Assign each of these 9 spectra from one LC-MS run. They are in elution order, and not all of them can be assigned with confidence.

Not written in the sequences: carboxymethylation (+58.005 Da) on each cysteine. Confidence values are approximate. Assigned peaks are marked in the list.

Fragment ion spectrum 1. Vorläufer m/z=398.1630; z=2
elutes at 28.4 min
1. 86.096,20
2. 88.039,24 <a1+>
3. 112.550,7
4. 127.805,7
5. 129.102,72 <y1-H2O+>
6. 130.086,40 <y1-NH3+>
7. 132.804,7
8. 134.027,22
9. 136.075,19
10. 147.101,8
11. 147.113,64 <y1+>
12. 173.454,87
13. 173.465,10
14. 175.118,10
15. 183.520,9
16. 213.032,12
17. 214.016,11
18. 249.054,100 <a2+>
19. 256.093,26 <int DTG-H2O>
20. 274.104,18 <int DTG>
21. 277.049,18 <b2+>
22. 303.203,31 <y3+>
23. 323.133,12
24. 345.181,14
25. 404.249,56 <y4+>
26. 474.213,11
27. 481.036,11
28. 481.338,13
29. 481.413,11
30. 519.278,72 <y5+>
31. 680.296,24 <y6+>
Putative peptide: DCDTGVK
ID confidence: 98%
Elemental formula: C30H50N8O15S
Precursor error: -0.2 ppm
Share of listed intensity explained: 64%
Residues the ladder does not order: G5-V6

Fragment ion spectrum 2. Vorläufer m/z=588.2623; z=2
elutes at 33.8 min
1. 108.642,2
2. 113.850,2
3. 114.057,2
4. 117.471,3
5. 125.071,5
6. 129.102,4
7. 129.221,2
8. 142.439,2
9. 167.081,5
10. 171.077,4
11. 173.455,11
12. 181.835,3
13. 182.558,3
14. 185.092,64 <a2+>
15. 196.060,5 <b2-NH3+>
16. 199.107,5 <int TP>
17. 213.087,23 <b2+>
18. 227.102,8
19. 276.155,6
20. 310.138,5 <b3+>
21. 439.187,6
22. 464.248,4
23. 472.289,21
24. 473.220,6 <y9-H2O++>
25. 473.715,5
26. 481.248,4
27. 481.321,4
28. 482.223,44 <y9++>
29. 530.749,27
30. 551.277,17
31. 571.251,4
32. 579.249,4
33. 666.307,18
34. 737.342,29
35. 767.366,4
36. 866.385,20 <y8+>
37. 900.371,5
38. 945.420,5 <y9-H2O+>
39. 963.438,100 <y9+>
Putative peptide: [Gln->pyro-Glu]-QTPTEASSSER
ID confidence: 55%

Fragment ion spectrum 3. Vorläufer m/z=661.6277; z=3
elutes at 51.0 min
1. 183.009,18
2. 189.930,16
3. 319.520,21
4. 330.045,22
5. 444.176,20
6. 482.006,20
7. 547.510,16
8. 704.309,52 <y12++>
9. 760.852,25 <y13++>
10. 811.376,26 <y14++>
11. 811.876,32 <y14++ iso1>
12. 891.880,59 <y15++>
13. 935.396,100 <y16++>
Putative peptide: ISCTIANRCHEGGQSYK
ID confidence: 90%
Elemental formula: C80H127N25O30S2
Precursor error: -0.5 ppm
Share of listed intensity explained: 69%
Residues the ladder does not order: A6-K17

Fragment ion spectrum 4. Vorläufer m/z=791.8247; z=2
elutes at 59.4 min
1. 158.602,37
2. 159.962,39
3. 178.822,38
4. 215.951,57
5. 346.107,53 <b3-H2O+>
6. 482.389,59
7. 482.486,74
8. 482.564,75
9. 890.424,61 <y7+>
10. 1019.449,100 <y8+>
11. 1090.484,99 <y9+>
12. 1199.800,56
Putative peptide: CTTEAEQEVEEEK
ID confidence: 90%
Elemental formula: C62H99N15O31S
Precursor error: -0.2 ppm
Share of listed intensity explained: 42%
Residues the ladder does not order: C1-E4, Q7-K13

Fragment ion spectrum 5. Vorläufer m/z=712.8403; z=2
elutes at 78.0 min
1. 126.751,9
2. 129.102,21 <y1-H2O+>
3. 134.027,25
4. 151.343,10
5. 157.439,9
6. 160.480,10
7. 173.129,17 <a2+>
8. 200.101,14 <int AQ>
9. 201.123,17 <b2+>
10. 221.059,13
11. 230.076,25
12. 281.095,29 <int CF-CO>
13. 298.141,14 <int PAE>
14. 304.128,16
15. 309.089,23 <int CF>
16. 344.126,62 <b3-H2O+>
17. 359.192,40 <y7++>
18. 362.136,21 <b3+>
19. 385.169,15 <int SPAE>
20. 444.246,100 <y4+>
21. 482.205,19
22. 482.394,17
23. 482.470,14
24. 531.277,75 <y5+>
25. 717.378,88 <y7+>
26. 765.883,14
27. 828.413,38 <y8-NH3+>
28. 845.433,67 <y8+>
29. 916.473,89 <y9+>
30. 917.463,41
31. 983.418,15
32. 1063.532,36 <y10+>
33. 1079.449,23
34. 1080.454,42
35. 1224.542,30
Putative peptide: LSCFAQSVSPAEK
ID confidence: 99%
Elemental formula: C61H97N15O22S
Precursor error: +0.5 ppm
Share of listed intensity explained: 70%
Residues the ladder does not order: L1-S2, S7-V8, P10-K13

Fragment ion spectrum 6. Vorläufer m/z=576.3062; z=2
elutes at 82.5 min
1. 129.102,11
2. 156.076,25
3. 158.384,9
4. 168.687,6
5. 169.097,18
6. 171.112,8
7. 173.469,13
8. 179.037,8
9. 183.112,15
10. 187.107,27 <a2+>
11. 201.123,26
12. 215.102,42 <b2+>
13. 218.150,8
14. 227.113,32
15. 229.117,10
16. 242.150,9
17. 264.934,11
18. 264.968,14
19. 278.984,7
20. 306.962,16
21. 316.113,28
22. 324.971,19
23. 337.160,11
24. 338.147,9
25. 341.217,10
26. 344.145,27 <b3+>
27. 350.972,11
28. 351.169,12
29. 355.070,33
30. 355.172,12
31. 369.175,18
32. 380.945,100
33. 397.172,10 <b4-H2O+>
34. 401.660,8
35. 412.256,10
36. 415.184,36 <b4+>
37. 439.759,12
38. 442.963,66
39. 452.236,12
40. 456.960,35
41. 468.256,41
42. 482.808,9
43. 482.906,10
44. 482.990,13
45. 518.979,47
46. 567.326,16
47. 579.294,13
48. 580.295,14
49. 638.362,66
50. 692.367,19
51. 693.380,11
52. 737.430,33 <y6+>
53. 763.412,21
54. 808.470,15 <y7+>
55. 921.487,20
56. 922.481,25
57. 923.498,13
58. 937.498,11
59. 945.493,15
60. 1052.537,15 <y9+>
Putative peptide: VDEAYSIAKR
ID confidence: 90%
Elemental formula: C50H82N14O17
Precursor error: -0.3 ppm
Share of listed intensity explained: 17%
Residues the ladder does not order: Y5-R10

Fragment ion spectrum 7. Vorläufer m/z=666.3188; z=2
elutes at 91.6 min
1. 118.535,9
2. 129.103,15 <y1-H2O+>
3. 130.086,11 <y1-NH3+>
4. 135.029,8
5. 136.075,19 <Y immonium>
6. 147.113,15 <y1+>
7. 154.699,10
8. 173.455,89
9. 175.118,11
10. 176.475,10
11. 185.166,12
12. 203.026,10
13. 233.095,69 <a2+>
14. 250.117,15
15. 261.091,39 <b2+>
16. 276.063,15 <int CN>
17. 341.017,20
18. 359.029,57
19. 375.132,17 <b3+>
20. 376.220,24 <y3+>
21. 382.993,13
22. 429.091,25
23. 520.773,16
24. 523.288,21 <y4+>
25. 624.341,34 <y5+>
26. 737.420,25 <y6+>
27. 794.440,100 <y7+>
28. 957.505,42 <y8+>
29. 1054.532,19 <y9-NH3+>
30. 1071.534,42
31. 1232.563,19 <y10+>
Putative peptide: VCNYGLTFTQK
ID confidence: 99%
Elemental formula: C59H90N14O19S
Precursor error: +0.2 ppm
Share of listed intensity explained: 58%
Residues the ladder does not order: T9-Q10

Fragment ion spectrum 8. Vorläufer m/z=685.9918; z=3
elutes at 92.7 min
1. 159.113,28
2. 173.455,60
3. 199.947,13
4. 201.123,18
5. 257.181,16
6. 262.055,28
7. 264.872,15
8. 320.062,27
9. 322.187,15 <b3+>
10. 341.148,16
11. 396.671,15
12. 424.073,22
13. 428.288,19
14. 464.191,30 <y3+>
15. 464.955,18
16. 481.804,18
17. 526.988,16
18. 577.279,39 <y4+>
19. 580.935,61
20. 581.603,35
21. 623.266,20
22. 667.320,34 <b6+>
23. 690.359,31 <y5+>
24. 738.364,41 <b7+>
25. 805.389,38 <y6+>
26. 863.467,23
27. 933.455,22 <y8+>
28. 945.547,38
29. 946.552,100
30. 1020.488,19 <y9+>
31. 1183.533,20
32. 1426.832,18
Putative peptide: AHILACAPSNSGADLLCQR
ID confidence: 99%
Elemental formula: C84H138N26O30S2
Precursor error: +1.1 ppm
Share of listed intensity explained: 29%
Residues the ladder does not order: A1-I3, L4-C6, P8-N10, G12-A13, C17-R19

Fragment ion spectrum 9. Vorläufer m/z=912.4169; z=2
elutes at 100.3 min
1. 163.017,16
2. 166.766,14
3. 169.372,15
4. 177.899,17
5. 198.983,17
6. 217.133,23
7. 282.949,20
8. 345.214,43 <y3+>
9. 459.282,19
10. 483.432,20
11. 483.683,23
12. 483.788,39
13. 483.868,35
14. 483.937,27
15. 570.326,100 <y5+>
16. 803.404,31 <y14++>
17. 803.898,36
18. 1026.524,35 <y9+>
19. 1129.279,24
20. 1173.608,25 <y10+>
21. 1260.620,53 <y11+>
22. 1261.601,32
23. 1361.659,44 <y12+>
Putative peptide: GCPFTSFNVQDPQPTK
ID confidence: 90%
Elemental formula: C80H118N20O27S
Precursor error: -0.2 ppm
Share of listed intensity explained: 47%
Residues the ladder does not order: G1-C2, P3-F4, N8-D11, P12-Q13, P14-K16

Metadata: Organism of origin: Mus musculus. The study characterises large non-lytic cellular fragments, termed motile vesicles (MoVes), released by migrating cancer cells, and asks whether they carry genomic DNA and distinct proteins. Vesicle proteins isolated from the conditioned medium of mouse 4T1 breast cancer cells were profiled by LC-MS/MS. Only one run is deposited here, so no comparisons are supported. EV proteins from 200 ml conditioned medium; 20 µg in-gel stacking, DTT reduction, alkylation, trypsin; C18 nanoLC 3 h gradient; Orbitrap Fusion DDA, MS1 120k, HCD 15k, top speed. Enzyme: trypsin. Instrument | Orbitrap Fusion.